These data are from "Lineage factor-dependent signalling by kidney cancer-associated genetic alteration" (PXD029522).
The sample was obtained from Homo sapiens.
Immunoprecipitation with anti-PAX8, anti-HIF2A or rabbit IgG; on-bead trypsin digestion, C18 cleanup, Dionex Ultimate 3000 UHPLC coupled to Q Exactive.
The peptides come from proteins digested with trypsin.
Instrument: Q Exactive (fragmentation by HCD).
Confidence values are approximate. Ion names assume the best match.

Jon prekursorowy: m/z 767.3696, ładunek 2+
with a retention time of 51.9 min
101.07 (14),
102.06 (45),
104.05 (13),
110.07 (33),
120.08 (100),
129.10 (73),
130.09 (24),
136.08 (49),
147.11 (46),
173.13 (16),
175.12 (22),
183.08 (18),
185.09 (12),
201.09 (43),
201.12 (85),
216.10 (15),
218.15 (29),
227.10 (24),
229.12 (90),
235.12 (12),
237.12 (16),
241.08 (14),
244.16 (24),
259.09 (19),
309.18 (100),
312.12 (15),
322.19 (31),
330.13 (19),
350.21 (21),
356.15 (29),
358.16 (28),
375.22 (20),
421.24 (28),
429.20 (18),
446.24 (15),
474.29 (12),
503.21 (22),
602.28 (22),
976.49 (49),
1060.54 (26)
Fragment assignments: 102.06 [imm(E)]; 120.08 [imm(F)]; 129.10 [y1-H2O]; 130.09 [y1-NH3]; 147.11 [y1]; 201.12 [a2]; 229.12 [b2]; 312.12 [int(EEA-H2O)]; 330.13 [int(EEA)]; 356.15 [int(EPE)]; 358.16 [b3]; 375.22 [y3]; 429.20 [b4]; 474.29 [y4]; 503.21 [int(PEEF)]; 602.28 [int(PEEFV)]; 976.49 [y8]
Rank 1: VEEAEPEEFVVEK
Assignment confidence: secure, 99%
Alternative assignments: nothing close
Modifications: none
Matched intensity: 54%
Observed mass: 1532.725 Da
Residues the ladder does not order: V1-E2, P6-F9, V11-E12